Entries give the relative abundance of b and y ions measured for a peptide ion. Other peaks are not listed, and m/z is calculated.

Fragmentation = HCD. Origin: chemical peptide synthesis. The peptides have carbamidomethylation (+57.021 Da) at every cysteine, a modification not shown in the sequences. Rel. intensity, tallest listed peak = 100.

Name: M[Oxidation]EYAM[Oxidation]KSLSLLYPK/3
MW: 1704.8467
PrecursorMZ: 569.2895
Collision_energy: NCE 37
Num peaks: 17
147.113 27 y1
244.166 100 y2
277.085 9 b2
407.229 23 y3
440.149 7 b3
511.186 2 b4
520.313 9 y4
524.824 1 y9++
633.397 5 y5
633.860 1 y11++
658.221 3 b5
715.392 2 y12++
720.429 16 y6
833.513 6 y7
873.348 2 b7
920.545 11 y8
1048.640 3 y9

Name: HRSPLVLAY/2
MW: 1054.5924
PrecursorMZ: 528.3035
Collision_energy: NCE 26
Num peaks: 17
182.081 19 y1
239.630 1 b4++
253.118 24 y2
294.167 2 b2
296.172 4 b5++
345.706 30 b6++
366.202 6 y3
402.248 100 b7++
437.767 85 b8++
465.271 1 y4
591.336 6 b5
675.408 1 y6
690.405 27 b6
762.440 1 y7
803.489 19 b7
874.526 9 b8
918.541 1 y8

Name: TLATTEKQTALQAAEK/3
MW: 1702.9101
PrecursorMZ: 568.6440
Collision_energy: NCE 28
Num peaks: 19
147.113 5 y1
215.139 27 b2
276.155 3 y2
286.176 4 b3
330.190 2 y6++
347.193 2 y3
418.230 5 y4
480.261 2 y9++
523.280 2 b10++
544.309 5 y10++
546.288 5 y5
659.354 16 y12++
659.372 16 y6
709.878 20 y13++
730.409 5 y7
745.396 100 y14++
745.409 100 b7
831.457 6 y8
959.516 3 y9

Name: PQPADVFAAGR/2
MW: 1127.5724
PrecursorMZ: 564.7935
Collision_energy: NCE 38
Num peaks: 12
175.119 20 y1
226.119 48 b2
232.140 2 y2
303.178 4 y3
374.215 9 y4
394.208 2 b4
452.238 3 y9++
521.283 16 y5
620.352 31 y6
735.378 15 y7
806.416 13 y8
903.468 100 y9

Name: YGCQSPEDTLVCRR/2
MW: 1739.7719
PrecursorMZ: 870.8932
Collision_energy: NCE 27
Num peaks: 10
175.119 11 y1
381.123 8 b3
509.181 7 b4
573.290 13 y9++
596.213 16 b5
616.806 10 y10++
760.851 8 y12++
804.451 100 y6
937.336 68 b8
1566.667 8 b13

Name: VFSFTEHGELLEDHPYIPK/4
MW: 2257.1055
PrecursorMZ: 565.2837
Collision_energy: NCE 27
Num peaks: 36
147.113 2 y1
244.166 20 y2
247.144 16 b2
309.186 2 y5++
334.176 1 b3
357.250 1 y3
377.716 4 y6++
435.229 5 y7++
499.751 2 y8++
516.600 3 y13+++
520.313 1 y4
556.293 1 y9++
559.614 1 y14+++
582.292 1 b5
593.297 9 y15+++
612.835 1 y10++
617.366 9 y5
642.320 13 y16+++
671.330 100 y17+++
672.323 17 b17+++
677.356 1 y11++
704.674 1 b18+++
705.867 6 y12++
711.335 1 b6
720.353 38 y18+++
754.425 1 y6
774.396 9 y13++
838.918 3 y14++
869.452 1 y7
889.441 8 y15++
951.439 1 b16++
962.976 1 y16++
998.494 2 y8
1006.492 1 y17++
1111.578 1 y9
1410.726 1 y12

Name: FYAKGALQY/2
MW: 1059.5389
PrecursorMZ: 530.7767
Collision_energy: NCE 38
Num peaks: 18
182.081 100 y1
284.150 19 b5++
310.140 9 y2
311.139 43 b2
319.668 1 b6++
376.211 1 b7++
382.176 15 b3
423.224 2 y3
440.240 1 b8++
494.261 1 y4
510.271 4 b4
567.293 9 b5
638.330 38 b6
679.377 8 y6
750.414 18 y7
751.414 26 b7
879.472 2 b8
913.478 3 y8

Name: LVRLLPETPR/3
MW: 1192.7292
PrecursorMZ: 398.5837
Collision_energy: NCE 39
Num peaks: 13
175.119 56 y1
185.134 11 b3++
213.160 9 b2
272.172 44 y2
300.161 23 y5++
369.261 100 b3
373.219 55 y3
482.345 57 b4
491.296 7 y8++
502.262 52 y4
540.830 15 y9++
595.429 40 b5
599.315 74 y5

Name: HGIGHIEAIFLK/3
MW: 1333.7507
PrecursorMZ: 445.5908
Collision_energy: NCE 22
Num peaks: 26
147.113 41 y1
195.088 6 b2
251.630 81 b5++
260.197 13 y2
308.172 44 b3
365.193 12 b4
372.693 46 b7++
407.265 9 y3
408.212 77 b8++
417.260 34 y7++
464.754 97 b9++
485.790 4 y8++
502.252 100 b5
514.300 5 y9++
520.349 8 y4
538.288 81 b10++
570.842 9 y10++
591.386 46 y5
594.830 13 b11++
599.353 67 y11++
615.336 2 b6
720.429 89 y6
815.416 7 b8
833.513 29 y7
928.500 15 b9
1075.568 9 b10

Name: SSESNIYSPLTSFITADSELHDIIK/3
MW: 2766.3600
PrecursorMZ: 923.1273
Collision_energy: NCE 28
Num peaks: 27
147.113 62 y1
175.071 21 b2
260.197 16 y2
304.114 35 b3
373.281 12 y3
391.146 19 b4
488.308 19 y4
505.189 38 b5
618.273 88 b6
625.367 14 y5
751.398 7 y13++
781.336 11 b7
845.438 19 y15++
867.493 8 y7
950.507 100 y17++
954.525 18 y8
994.023 75 y18++
1069.552 23 y9
1075.554 98 y19++
1132.096 16 y20++
1140.589 26 y10
1232.634 8 y22++
1241.637 60 y11
1354.721 19 y12
1501.790 11 y13
1588.822 12 y14
1689.869 6 y15

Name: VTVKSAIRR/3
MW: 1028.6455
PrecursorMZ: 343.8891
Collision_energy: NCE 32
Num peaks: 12
175.119 61 y1
201.123 17 b2
258.174 2 y4++
301.690 20 y5++
331.220 2 y2
365.738 100 y6++
415.272 73 y7++
465.796 84 y8++
515.341 9 y4
586.356 13 b6
602.373 36 y5
730.468 18 y6

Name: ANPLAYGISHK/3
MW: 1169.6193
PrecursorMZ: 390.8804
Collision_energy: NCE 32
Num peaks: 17
147.113 18 y1
186.087 59 b2
186.106 5 y3++
271.158 7 y5++
283.140 3 b3
284.172 44 y2
352.690 9 y6++
371.204 86 y3
388.208 10 y7++
396.224 2 b4
484.288 14 y4
493.277 11 y9++
541.309 66 y5
630.325 2 b6
704.373 50 y6
775.410 100 y7
888.494 39 y8

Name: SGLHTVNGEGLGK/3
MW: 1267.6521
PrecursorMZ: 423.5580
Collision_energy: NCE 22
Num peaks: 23
145.061 13 b2
147.113 10 y1
159.113 4 y3++
204.134 26 y2
280.656 8 y6++
298.164 11 b6++
317.218 5 y3
337.677 17 y7++
355.185 26 b7++
374.240 100 y4
383.696 9 b8++
395.204 8 b4
448.217 7 b9++
496.251 14 b5
503.282 15 y5
506.265 7 y10++
560.304 68 y6
562.807 24 y11++
591.317 47 y12++
595.320 27 b6
674.347 44 y7
709.363 10 b7
766.384 15 b8